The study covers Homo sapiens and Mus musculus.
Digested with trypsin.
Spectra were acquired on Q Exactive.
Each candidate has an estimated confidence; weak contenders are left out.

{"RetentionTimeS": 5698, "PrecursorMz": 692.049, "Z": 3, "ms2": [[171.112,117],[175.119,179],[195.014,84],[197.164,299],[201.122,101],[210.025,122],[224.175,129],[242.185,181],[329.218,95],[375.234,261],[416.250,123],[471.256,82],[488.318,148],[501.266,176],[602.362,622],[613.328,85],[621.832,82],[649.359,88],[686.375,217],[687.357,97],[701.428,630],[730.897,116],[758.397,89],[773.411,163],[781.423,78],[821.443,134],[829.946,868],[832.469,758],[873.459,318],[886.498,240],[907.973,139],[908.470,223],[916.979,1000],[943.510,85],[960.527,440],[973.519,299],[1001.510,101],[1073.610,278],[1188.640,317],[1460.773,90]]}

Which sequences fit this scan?
KISSPTGSKDLQMVNISLR
Chance of being right: 0.99

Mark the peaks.
y17^2 = 916.979, y15^2 = 829.946, y7 = 832.469, y6 = 701.428, y5 = 602.362, y8 = 960.527, y16^2 = 873.459, y10 = 1188.640, y18^2 = 973.519, y9 = 1073.610, y3 = 375.234, b9 = 886.498, y17-NH3^2 = 908.470, precursor-NH3^3 = 686.375, b2 = 242.185, y1 = 175.119, b10^2 = 501.266, y4 = 488.318, y17-H2O^2 = 907.973, b2-H2O = 224.175, b4 = 416.250, y13^2 = 730.897, IS internal = 201.122, b13^2 = 687.357, b3 = 329.218, y13 = 1460.773, b8 = 758.397, b12-NH3^2 = 613.328, b12^2 = 621.832, PTGSK internal = 471.256, y14^2 = 781.423

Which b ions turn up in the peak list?
b2, b3, b4, b8, b9, b10, b12 and b13.

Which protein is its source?
Prohibitin-2 (PHB2, Q99623, Homo sapiens), residues 89 to 107; it is shared, with other genes numbering 1.

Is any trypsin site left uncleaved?
The missed-cleavage count is 2, with no cut after K1 and K9.